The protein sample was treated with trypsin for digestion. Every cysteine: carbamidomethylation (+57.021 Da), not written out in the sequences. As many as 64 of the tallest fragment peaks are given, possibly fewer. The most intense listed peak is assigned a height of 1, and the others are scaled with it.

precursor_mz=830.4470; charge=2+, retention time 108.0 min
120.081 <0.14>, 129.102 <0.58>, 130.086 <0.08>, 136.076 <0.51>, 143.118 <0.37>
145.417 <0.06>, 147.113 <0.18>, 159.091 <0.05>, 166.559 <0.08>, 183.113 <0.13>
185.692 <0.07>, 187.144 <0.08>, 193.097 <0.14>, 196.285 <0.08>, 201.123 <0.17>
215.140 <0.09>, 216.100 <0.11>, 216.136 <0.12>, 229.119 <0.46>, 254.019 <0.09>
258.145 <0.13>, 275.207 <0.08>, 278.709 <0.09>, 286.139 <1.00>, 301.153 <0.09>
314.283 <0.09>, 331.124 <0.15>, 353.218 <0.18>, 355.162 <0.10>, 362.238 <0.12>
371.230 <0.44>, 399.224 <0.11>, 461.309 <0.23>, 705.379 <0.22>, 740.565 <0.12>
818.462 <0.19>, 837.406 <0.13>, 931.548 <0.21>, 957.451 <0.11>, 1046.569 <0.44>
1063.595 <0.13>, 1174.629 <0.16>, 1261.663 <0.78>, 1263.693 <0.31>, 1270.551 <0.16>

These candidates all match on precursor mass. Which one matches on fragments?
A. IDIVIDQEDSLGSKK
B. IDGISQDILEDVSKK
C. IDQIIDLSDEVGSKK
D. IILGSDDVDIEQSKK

Result: B, IDGISQDILEDVSKK. Count of matched b and y ions: 4 for A, 13 for B, 4 for C and 3 for D.

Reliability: 99%
What each peak is:
- b3+, 286.139
- y11+, 1261.663
- y1-H2O+, 129.102
- b2+, 229.119
- a4+, 371.230
- y9+, 1046.569
- y4+, 461.309
- y6+, 705.379
- y8+, 931.548
- y7+, 818.462
- y1+, 147.113
- a2+, 201.123
- y10+, 1174.629
- SQD internal, 331.124
- a3+, 258.145
- SK internal, 216.136
- y3+, 362.238
- b4+, 399.224
- y2+, 275.207
- y1-NH3+, 130.086